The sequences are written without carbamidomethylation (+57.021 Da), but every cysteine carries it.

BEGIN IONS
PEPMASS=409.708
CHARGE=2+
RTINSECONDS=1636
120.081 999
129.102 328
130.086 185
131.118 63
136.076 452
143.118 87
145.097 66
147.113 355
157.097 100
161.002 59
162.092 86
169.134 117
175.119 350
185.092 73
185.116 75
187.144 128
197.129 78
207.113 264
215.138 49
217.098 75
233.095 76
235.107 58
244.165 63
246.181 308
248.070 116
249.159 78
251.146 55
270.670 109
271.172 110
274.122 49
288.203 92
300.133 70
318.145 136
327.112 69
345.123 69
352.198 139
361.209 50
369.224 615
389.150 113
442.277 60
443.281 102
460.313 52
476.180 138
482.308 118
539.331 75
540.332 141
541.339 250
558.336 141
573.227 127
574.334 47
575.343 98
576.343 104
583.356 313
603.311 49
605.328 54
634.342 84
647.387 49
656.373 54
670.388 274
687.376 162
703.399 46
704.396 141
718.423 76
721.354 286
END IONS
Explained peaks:
147.113 → y1 +K
246.181 → y2 +V
361.209 → y3 +D
721.354 → y6 +SCL
185.092 → b2 +PS
345.123 → b3 +C
573.227 → b5 +LD
129.102 → y1-H2O
130.086 → y1-NH3
327.112 → b3-H2O
157.097 → a2
Leading candidate: PSCLDVK
ID confidence: 99%
Elemental formula: C34H59N9O12S
Calculated monoisotopic mass: 817.4004 Da
Share of listed intensity explained: 21%
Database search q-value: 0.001
Neutral mass: 817.401 Da
Termini: one end was not made by the enzyme
Residues whose order the peaks leave open: none

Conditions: Sample details: organism: Metallosphaera javensis; material: whole cells; treatment: none (host monoculture). Protease for the digest: trypsin. The instrument in this experiment was Orbitrap Exploris 480; ions were fragmented by HCD.